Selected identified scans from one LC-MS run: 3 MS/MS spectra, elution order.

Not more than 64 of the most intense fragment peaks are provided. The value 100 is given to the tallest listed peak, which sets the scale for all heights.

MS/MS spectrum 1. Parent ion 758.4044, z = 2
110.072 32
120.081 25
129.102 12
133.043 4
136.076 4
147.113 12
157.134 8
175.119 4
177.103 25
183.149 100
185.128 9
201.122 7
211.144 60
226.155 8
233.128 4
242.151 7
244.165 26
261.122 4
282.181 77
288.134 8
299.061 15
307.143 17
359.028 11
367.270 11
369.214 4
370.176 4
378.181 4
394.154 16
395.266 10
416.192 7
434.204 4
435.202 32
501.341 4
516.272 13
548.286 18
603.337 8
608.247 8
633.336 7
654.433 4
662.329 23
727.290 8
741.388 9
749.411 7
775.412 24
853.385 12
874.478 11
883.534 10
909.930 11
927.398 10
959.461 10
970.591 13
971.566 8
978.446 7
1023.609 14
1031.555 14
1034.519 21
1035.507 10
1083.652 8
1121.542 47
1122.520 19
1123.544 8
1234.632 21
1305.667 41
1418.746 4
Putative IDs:
* PIALSC[Carbamidomethyl]VLNIGAC[Carbamidomethyl]K (0.99)
What each peak is: {"129.102": "y1-H2O", "133.043": "imm C(cam)", "147.113": "y1", "157.134": "internal-IA-CO", "183.149": "a2", "185.128": "internal-IA", "201.122": "internal-LS", "211.144": "b2", "242.151": "internal-IGA", "282.181": "b3", "307.143": "y2", "367.270": "a4", "378.181": "y3", "395.266": "b4", "435.202": "y4", "548.286": "y5", "662.329": "y6", "775.412": "y7", "874.478": "y8", "1034.519": "y9", "1121.542": "y10", "1234.632": "y11", "1305.667": "y12", "1418.746": "y13"}

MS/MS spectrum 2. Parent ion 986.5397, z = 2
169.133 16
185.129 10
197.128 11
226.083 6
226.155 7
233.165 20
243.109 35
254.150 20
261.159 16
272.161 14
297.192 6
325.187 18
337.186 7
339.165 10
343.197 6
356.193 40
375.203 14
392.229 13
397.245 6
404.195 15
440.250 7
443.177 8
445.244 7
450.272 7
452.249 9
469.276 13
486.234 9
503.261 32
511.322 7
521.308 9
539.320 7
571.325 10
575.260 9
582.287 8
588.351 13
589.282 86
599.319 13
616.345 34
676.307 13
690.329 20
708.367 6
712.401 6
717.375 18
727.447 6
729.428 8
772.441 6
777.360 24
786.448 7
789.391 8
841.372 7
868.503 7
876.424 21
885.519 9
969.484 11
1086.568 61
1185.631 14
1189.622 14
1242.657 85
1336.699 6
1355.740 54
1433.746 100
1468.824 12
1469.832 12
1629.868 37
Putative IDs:
* FINQLLGVVPLSTPTEDK selected as M+1 (0.90)
What each peak is: {"169.133": "internal-VP-CO", "197.128": "internal-VP", "233.165": "a2", "243.109": "internal-NQ", "261.159": "b2", "356.193": "internal-INQ", "375.203": "b3", "397.245": "internal-VPLS", "443.177": "internal-PTED", "469.276": "internal-INQL", "486.234": "b4-NH3", "503.261": "b4", "588.351": "a5", "589.282": "y5", "599.319": "b5-NH3", "616.345": "b5", "690.329": "y6", "712.401": "b6-NH3", "729.428": "b6", "777.360": "y7", "786.448": "b7", "885.519": "b8", "969.484": "y9-H2O", "1086.568": "y10", "1185.631": "y11", "1242.657": "y12", "1355.740": "y13", "1468.824": "y14", "1469.832": "y14 iso1"}
Probably co-isolated: LASAPVPFTVLSLTGNPC[Carbamidomethyl]K, 2+, precursor 986.53. Ions: b2 185.129, b3 272.161, b4 343.197, y3 404.195, b5 440.250, b6 539.320, y5 575.260, y6 676.307, y7 789.391, y8 876.424, y11 1189.622, y12 1336.699, y13 1433.746, y15 1629.868

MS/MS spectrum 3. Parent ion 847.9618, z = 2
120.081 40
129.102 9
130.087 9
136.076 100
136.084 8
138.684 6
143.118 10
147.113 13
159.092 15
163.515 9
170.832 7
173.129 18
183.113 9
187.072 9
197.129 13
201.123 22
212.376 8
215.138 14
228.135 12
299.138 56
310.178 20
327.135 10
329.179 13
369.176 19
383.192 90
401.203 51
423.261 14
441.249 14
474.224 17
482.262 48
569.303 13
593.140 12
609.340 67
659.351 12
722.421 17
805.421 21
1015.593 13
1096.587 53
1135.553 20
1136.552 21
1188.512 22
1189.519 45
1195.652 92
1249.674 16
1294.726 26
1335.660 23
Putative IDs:
* ADITVVC[Carbamidomethyl]TLLWLYK (0.99)
What each peak is: {"129.102": "y1-H2O", "130.087": "y1-NH3", "136.076": "imm Y", "147.113": "y1", "159.092": "imm W", "173.129": "internal-TV-CO", "183.113": "internal-TV-H2O", "187.072": "b2", "197.129": "internal-IT-H2O", "201.123": "internal-TV", "215.138": "internal-IT", "310.178": "y2", "383.192": "b4-H2O", "401.203": "b4", "423.261": "y3", "482.262": "b5-H2O", "609.340": "y4", "722.421": "y5", "1096.587": "y8", "1195.652": "y9", "1294.726": "y10"}

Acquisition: The biological source of the sample is Homo sapiens. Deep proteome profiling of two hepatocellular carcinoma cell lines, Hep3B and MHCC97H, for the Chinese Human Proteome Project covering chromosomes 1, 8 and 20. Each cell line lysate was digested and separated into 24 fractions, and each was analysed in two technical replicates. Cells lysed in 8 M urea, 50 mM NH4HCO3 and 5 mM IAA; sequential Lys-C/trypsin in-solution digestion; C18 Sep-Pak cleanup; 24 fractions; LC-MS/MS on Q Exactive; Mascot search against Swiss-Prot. Recorded for this sample: run type: fraction series; strain: MHCC97H; material: cells; health: hepatocellular carcinoma; method: Q Exactive, data-dependent LC-MS/MS; fraction: fraction 20. For these spectra the fragmentation method was HCD.